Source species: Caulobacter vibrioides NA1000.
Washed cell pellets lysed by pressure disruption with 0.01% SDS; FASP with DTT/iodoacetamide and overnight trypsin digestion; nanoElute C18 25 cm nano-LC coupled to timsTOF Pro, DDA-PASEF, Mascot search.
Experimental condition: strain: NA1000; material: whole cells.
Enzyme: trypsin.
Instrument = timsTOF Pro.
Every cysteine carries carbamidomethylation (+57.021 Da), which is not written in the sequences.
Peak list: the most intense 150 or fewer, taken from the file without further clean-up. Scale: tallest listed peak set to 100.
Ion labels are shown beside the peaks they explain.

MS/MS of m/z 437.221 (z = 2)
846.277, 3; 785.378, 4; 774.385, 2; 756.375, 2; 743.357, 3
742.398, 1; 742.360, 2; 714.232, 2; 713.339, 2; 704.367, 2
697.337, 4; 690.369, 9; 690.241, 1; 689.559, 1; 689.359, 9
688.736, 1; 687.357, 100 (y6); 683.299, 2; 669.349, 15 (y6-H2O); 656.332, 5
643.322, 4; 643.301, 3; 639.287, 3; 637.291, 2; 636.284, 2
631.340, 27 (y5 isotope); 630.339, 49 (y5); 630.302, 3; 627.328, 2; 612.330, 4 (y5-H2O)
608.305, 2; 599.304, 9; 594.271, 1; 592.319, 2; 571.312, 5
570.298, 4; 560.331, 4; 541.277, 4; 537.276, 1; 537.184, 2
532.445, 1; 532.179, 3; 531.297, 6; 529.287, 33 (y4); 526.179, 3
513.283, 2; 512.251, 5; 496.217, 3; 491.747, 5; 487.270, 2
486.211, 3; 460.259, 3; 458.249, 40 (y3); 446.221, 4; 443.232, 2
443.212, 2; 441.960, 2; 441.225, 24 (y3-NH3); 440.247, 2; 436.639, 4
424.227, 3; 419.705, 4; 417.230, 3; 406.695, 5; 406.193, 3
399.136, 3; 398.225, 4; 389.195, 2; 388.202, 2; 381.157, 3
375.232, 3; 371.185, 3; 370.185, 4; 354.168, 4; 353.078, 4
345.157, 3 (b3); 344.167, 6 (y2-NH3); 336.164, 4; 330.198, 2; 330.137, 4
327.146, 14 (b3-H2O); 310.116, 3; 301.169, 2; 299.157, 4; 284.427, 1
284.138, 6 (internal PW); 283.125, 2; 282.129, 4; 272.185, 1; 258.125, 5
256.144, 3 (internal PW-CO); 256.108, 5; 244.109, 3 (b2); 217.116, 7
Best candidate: WGTAPWR
Confidence: 0.99
Lower-ranked matches: nothing close
PTMs: none | Molecular formula: C42H56N12O9 | Calculated mass: 872.4293 Da | Matched intensity: 56% | Species: Caulobacter vibrioides | Precursor neutral mass: 872.427 Da | Residues whose order the peaks leave open: P5-R7